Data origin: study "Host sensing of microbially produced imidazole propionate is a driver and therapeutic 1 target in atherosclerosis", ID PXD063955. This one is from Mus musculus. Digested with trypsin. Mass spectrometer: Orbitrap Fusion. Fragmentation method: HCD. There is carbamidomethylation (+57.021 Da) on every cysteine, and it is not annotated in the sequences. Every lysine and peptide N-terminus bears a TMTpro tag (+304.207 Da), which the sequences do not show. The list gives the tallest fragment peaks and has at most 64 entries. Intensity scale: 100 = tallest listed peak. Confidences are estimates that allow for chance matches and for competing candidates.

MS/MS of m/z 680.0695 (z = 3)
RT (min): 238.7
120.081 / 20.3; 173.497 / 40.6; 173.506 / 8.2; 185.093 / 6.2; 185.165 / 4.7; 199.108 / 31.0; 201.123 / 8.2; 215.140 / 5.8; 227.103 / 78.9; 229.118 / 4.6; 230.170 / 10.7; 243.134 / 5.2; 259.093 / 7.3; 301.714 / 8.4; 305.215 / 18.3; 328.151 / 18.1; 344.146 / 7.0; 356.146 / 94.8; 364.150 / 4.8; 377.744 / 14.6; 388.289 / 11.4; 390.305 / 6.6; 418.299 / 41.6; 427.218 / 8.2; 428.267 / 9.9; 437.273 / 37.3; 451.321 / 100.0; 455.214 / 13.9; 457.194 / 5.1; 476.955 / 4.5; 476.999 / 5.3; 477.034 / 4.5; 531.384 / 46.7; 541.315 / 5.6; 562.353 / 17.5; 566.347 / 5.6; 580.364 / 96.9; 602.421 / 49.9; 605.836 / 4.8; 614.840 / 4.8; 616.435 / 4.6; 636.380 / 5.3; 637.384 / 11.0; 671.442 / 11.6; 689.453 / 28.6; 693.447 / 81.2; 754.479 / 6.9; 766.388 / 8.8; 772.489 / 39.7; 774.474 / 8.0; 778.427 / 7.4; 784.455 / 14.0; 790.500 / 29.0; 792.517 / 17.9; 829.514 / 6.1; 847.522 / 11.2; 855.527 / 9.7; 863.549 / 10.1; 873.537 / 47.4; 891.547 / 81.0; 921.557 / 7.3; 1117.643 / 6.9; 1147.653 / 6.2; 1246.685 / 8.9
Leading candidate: LLASTTPEEVLEK [99%]
Molecular formula: C79[13C]14H158N16[15N]4O29; Monoisotopic mass: 2037.1855 Da; Cleavages seen: 11 of 12; Neutral mass: 2037.187 Da; Residues whose order the peaks leave open: P7-E8
Labelled peaks: {"y1+": 451.321, "y2+": 580.364, "int(PEE)": 356.146, "y3+": 693.447, "b6+": 891.547, "int(PE)": 227.103, "b3+": 602.421, "b6-H2O+": 873.537, "b2+": 531.384, "b1+": 418.299, "b5-H2O+": 772.489, "int(TP)": 199.108, "b5+": 790.500, "b4+": 689.453, "whole tag": 305.215, "int(TPE)": 328.151, "y4+": 792.517, "y2-H2O+": 562.353, "int(PEEV)": 455.214, "b4-H2O+": 671.442, "a6+": 863.549, "b9+": 1246.685, "int(EV-CO)": 201.123, "y5+": 921.557, "int(EE)": 259.093, "b8+": 1117.643, "a1+": 390.305, "y7+": 1147.653, "int(LE-CO)": 215.140, "int(LE)": 243.134, "int(TPEE)": 457.194, "int(EV)": 229.118}